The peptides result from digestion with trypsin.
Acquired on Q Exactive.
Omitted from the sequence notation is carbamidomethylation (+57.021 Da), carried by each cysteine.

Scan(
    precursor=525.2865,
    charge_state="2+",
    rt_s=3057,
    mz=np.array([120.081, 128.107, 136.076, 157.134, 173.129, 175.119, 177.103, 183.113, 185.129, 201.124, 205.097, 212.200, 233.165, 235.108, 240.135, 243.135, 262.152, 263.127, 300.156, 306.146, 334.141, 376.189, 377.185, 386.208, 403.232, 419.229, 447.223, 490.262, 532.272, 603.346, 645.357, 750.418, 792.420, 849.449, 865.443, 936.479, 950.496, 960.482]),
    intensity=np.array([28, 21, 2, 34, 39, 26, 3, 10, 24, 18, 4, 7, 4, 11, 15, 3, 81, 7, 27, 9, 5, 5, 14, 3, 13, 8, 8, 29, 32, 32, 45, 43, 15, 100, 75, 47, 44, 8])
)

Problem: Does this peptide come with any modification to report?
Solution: None.

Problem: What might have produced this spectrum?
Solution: IADFIIDSR [99%]

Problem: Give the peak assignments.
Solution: 120.081 immonium F; 157.134 a2; 175.119 y1; 185.129 b2; 262.152 y2; 300.156 b3; 334.141 internal ADF; 376.189 internal DFI; 419.229 a4; 447.223 b4; 490.262 y4; 603.346 y5; 750.418 y6; 865.443 y7; 936.479 y8
Likely co-fragmented peptide: VTGFLEIDR/2 at m/z 525.29, with 201.124 b2; 403.232 y3; 532.272 y4; 645.357 y5; 849.449 y7; 950.496 y8